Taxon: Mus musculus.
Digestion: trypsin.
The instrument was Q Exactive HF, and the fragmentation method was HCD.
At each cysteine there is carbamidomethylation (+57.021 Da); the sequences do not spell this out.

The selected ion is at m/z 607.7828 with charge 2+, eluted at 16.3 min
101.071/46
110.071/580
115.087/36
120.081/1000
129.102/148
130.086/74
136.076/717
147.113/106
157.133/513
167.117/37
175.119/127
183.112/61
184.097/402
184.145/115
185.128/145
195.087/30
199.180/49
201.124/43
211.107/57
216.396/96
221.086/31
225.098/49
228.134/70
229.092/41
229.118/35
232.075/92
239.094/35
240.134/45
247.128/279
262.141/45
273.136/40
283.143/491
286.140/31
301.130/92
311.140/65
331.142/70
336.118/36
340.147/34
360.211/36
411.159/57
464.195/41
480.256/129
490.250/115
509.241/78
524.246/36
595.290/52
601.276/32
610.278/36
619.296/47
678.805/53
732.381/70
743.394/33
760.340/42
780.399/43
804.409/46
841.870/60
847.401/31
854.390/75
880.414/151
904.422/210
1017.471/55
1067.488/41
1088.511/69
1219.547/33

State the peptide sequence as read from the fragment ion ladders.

Precursor record: m/z 607.7828 | charge 2+ | neutral mass 1213.551 Da.

y series, C-terminal residue first, counted from water plus a proton (19.018):
y1 147.113: +128.095 = K
y2 262.141: +115.028 = D
y 490.250: +228.109 = perhaps D + L/I, or E + V, or M + P (order unknown)
y 619.296: +129.046 = E
y 732.381: +113.085 = L/I
y 847.401: +115.020 = D
y 904.422: +57.021 = G
y 1067.488: +163.066 = Y
Remaining mass between the last y ion and MH+: 147.07 = F

So far the sequence reads FYGDLE[gap 228.109]DK, with masses in place of the unread parts. Each L may be isoleucine.

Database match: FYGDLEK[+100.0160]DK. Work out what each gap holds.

228.109 = K[+100.0160] (calculated 228.111)
Whole peptide: calculated 1213.550 Da, measured 1213.551.

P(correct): 99%
Identified fragments:
147.113  y1
262.141  y2
490.250  y3
619.296  y4
732.381  y5
847.401  y6
904.422  y7
1067.488  y8
311.140  b2
129.102  y1-H2O
130.086  y1-NH3
601.276  y4-H2O
283.143  a2
286.140  int. GDL
336.118  int. YGD
120.081  F immonium
136.076  Y immonium